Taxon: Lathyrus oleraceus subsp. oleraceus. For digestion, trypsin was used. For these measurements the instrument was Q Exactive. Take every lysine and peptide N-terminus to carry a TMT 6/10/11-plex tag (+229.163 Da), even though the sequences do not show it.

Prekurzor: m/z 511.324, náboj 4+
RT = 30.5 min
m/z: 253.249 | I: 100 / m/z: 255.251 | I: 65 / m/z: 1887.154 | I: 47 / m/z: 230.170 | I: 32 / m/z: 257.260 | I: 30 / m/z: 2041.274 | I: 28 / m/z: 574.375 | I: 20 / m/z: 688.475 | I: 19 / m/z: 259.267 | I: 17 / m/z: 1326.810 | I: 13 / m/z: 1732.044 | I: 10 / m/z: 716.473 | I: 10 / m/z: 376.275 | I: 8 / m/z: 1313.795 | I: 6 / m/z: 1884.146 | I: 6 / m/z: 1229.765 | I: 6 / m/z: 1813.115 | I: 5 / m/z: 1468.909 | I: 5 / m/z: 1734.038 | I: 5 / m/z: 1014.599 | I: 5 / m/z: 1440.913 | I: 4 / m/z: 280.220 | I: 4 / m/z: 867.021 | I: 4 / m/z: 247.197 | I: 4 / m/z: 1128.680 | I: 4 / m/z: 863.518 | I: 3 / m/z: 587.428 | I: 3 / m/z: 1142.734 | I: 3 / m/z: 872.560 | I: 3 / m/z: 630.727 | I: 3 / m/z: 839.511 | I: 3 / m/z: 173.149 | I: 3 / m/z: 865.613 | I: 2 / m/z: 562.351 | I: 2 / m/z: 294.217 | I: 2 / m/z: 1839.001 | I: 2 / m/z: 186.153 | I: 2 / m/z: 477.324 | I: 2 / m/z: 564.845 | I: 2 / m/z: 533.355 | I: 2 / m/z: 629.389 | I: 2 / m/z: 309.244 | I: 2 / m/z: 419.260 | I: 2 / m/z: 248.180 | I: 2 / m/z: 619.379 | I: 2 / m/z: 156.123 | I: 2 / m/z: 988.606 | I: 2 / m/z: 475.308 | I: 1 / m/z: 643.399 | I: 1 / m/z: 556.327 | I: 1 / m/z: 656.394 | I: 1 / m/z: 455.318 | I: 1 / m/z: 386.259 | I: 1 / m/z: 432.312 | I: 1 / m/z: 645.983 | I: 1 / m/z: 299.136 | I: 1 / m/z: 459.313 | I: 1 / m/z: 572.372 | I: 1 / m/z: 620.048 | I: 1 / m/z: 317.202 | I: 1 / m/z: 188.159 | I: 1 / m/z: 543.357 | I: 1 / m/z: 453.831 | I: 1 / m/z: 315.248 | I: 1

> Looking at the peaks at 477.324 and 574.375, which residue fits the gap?
A difference of 97.051 is observed; it matches proline (P), residue mass 97.053.

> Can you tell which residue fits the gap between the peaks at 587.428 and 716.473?
The step is 129.045; glutamate (E) has residue mass 129.043 and matches it.

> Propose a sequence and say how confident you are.
1. KEPSGGPKPTK 0.99

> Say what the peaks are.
{"376.275": "y1 +K", "477.324": "y2 +T", "574.375": "y3 +P", "543.357": "y6(2+) +GPK", "1142.734": "y7 +G", "1229.765": "y8 +S", "1326.810": "y9 +P", "587.428": "b1 +K", "294.217": "b1(2+)", "716.473": "b2 +E", "1014.599": "b6", "556.327": "b7(2+) +P", "1468.909": "b8 +K", "459.313": "y2-H2O", "688.475": "a2", "1440.913": "a8", "230.170": "intact tag"}

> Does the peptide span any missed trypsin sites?
Yes, 1; the enzyme did not cut after K1.

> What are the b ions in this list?
b1, b2, b6, b7 and b8.

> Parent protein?
Elongation factor 1-alpha (KIW84_065173, A0A9D4WEL5, Pisum sativum), residues 432 to 442 (other genes whose proteins hold it: 1).